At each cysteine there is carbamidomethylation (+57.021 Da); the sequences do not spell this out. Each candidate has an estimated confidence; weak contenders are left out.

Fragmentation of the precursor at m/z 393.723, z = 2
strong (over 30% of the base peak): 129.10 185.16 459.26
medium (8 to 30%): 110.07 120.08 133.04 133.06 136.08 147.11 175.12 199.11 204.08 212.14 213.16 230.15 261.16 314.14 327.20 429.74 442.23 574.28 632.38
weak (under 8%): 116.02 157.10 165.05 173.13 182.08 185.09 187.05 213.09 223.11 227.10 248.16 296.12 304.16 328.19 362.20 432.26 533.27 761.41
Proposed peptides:
  VIDPTKN (99%)
PTMs: none
Elemental formula: C34H59N9O12
Calculated mass: 785.4283 Da
Intensity explained: 58%
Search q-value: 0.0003
Fragment ions: y1 (133.06), int DP-CO (185.09), a2 (185.16), int PT (199.11), int TK-H2O (212.14), int DP (213.09), b2 (213.16), int TK (230.15), y2 (261.16), int DPT-H2O (296.12), int DPT (314.14), int PTK (327.20), b3 (328.19), y3 (362.20), y4-NH3 (442.23), y4 (459.26), y5 (574.28)

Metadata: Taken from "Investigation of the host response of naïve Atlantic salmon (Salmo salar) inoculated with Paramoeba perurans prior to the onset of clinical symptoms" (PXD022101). The sample was prepared from Salmo salar. Recorded for this sample: material: blood serum. Digestion protease: trypsin. Data were collected with HCD fragmentation on Q Exactive.